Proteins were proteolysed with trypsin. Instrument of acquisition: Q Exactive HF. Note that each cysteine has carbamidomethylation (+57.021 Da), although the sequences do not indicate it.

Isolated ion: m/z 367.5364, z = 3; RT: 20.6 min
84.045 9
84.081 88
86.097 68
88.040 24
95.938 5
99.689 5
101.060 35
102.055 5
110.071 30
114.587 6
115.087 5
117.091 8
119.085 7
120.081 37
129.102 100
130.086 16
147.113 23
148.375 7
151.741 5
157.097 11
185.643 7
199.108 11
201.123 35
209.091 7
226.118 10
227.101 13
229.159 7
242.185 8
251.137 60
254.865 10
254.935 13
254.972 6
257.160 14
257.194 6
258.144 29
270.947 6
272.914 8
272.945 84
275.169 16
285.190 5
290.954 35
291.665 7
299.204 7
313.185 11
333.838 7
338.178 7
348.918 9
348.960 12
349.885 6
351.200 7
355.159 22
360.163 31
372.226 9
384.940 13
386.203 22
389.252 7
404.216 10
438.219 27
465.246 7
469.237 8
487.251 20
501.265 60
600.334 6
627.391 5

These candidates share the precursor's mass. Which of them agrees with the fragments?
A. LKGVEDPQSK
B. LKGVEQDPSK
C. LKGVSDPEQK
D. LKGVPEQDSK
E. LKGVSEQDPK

Choice C, LKGVSDPEQK. Number of matched b and y ions: 3 for A, 3 for B, 8 for C, 3 for D and 4 for E.

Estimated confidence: 99%
Peaks accounted for:
84.045: immonium E-H2O
84.081: immonium K-NH3
86.097: immonium L/I
88.040: immonium D
102.055: immonium E
129.102: y1-H2O+
130.086: y1-NH3+
147.113: y1+
242.185: b2+
251.137: y4++
257.160: y2-H2O+
258.144: y2-NH3+
275.169: y2+
285.190: internal KGV
291.665: b6-H2O++
299.204: b3+
355.159: internal PEQ
372.226: internal KGVS
386.203: y3-H2O+
404.216: y3+
469.237: b9-NH3++
501.265: y4+
600.334: b6+